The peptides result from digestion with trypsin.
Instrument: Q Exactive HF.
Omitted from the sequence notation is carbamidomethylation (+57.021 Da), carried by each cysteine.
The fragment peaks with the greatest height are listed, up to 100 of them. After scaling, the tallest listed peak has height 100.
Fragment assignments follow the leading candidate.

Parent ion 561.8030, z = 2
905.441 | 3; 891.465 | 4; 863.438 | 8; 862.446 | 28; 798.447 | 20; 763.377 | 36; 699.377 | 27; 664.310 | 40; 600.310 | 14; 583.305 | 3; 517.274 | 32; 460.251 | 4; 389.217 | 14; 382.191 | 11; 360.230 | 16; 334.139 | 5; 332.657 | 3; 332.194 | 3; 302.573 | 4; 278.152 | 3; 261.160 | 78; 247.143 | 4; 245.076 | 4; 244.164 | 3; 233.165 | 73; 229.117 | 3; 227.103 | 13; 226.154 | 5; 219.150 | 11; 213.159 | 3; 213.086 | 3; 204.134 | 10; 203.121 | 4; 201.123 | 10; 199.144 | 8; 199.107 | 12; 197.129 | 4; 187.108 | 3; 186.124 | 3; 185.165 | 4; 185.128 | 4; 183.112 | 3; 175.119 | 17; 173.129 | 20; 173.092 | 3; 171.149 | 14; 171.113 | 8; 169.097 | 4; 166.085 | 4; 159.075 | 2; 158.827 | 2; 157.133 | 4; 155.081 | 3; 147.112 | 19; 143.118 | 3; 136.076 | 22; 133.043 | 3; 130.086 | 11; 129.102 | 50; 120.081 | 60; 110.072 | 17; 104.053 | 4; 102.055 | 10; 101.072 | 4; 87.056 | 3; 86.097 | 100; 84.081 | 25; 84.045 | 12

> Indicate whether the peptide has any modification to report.
Yes, it carries oxidation on M5.

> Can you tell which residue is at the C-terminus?
That is lysine (K).

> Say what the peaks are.
147.112: y1 | 204.134: y2 | 332.194: y4 | 389.217: y5 | 460.251: y6 | 517.274: y7 | 664.310: y8 | 332.657: y8 2+ | 763.377: y9 | 382.191: y9 2+ | 862.446: y10 | 261.160: b2 | 360.230: b3 | 129.102: y1-H2O | 130.086: y1-NH3 | 186.124: y2-H2O | 187.108: y2-NH3 | 600.310: y8-CH4SO | 699.377: y9-CH4SO | 798.447: y10-CH4SO | 233.165: a2 | 171.149: VV-CO internal | 199.144: VV internal | 219.150: FV-CO internal | 247.143: FV internal | 84.081: Imm-K-NH3 | 86.097: Imm-L/I | 104.053: Imm-M | 120.081: Imm-F

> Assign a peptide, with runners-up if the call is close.
1) LFVVM[+15.9949]GAGGAGK (confidence 0.99)